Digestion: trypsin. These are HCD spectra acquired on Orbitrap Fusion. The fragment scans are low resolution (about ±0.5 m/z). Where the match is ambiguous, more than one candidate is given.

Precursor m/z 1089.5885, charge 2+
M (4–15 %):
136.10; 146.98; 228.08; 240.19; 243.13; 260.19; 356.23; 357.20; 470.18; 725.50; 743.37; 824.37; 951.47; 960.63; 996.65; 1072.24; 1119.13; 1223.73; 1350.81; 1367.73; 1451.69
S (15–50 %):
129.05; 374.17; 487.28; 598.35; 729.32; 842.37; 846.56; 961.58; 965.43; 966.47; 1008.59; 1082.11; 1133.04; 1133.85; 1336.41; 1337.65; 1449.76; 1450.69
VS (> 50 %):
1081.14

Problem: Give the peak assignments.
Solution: 146.98 (y1 +K); 260.19 (y2 +I); 374.17 (y3 +N); 487.28 (y4 +L); 729.32 (y6 +NQ); 842.37 (y7 +I); 1223.73 (b10); 1336.41 (b11 +L); 1449.76 (b12 +I); 725.50 (b12^2); 846.56 (b14^2 +NQ); 129.05 (y1-H2O); 243.13 (y2-NH3); 356.23 (y3-H2O); 470.18 (y4-NH3); 598.35 (y5-NH3); 824.37 (y7-H2O); 240.19 (b2-H2O); 136.10 (imm(Y)); 1450.69 (b12 isotope)

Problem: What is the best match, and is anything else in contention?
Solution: QELANARYNYLINQLNIK (secure)

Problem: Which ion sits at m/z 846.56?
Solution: The peak at m/z 846.56 is b14^2: the first 14 residues (QELANARYNYLINQ), charge 2+.

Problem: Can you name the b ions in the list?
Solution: b10, b11, b12 and b14.

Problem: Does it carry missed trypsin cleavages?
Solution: The missed-cleavage count is 1, with no cut after R7.

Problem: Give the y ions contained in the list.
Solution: y1, y2, y3, y4, y6 and y7.